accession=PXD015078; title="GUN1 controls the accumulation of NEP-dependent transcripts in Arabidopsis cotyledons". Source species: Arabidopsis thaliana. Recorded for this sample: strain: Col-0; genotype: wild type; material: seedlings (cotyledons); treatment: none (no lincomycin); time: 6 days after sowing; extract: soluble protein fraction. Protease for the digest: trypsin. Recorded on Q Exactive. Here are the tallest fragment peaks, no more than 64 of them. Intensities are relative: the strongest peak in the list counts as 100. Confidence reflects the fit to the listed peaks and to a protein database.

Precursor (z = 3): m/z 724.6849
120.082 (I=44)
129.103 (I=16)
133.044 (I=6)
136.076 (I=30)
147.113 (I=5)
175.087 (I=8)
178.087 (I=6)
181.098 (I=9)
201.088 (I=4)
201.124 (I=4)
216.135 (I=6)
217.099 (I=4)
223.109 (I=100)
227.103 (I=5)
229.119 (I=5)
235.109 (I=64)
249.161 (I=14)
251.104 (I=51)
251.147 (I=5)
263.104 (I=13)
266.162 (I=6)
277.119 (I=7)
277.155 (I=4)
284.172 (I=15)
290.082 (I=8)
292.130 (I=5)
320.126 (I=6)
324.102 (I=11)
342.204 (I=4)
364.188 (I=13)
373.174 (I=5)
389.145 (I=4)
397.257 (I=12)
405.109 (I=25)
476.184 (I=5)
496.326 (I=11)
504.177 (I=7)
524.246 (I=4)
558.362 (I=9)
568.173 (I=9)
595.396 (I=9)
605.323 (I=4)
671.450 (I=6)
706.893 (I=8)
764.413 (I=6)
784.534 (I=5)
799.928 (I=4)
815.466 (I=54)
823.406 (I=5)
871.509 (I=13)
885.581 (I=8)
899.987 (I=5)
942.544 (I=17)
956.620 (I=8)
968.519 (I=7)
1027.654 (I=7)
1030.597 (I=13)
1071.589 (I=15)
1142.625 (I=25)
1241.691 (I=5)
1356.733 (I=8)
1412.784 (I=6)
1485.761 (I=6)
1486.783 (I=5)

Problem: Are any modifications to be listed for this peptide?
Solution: Yes. To report: carbamidomethylation on C5.

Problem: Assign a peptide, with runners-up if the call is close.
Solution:
  SYLYC[+57.0215]EDVAEAFEVVLHK (0.99)

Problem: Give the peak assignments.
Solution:
* 223.11 = a(2)
* 251.10 = b(2)
* 120.08 = F immonium
* 136.08 = Y immonium
* 1142.63 = y(10)
* 405.11 = int(C[+57.0215]ED)
* 942.54 = y(8)
* 129.10 = y(1)-H2O
* 284.17 = y(2)
* 1071.59 = y(9)
* 249.16 = int(YL-CO)
* 871.51 = y(7)
* 364.19 = b(3)
* 397.26 = y(3)
* 496.33 = y(4)
* 324.10 = int(YC[+57.0215])
* 595.40 = y(5)
* 568.17 = int(YC[+57.0215]ED)
* 1356.73 = y(12)
* 290.08 = int(C[+57.0215]E)
* 504.18 = int(C[+57.0215]EDV)
* 277.12 = int(FE)
* 266.16 = y(2)-H2O
* 133.04 = C(cam) immonium
* 1485.76 = y(13)
* 229.12 = int(EV)
* 147.11 = y(1)
* 1241.69 = y(11)
* 823.41 = y(14)^2
* 201.12 = int(EV-CO)
* 201.09 = int(AE)
* 277.16 = int(YL)

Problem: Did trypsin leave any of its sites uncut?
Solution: Missed sites: 0.

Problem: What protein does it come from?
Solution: Trifunctional UDP-glucose 4,6-dehydratase/UDP-4-keto-6-deoxy-D-glucose 3,5-epimerase/UDP-4-keto-L-rhamnose-reductase RHM1 (RHM1, Q9SYM5), residues 224 to 241; the same sequence is also encoded elsewhere (other genes: 4).

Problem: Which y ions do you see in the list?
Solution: y1, y2, y3, y4, y5, y7, y8, y9, y10, y11, y12, y13 and y14.